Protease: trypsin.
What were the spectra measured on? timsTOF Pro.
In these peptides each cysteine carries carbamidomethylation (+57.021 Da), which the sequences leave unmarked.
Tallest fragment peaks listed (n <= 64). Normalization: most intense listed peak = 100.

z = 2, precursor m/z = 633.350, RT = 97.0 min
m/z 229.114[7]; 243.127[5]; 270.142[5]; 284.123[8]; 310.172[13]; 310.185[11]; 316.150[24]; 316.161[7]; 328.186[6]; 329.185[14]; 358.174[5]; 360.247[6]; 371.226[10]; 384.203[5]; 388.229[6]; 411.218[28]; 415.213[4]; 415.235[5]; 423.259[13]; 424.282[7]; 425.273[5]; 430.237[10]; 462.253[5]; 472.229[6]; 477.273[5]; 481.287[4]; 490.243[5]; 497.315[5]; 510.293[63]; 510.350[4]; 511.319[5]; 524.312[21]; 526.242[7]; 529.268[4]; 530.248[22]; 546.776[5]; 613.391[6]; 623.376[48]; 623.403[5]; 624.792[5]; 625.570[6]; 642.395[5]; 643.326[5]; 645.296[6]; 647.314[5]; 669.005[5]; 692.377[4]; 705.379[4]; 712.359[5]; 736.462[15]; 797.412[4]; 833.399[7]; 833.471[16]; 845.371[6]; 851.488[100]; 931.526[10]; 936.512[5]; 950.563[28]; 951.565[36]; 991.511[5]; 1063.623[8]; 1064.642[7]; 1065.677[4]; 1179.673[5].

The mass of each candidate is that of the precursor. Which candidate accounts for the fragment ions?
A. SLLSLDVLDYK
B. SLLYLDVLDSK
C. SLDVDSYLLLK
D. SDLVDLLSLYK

Answer: D

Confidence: near certain
Fragment ions: {"y_2": 310.172, "b_3": 316.150, "int(DLV)": 328.186, "b_4": 415.213, "y_3": 423.259, "int(LSLY)": 477.273, "y_4": 510.293, "b_5": 530.248, "y_5": 623.376, "b_6": 643.326, "y_6": 736.462, "y_7-H2O": 833.471, "y_7": 851.488, "y_8": 950.563, "y_9": 1063.623}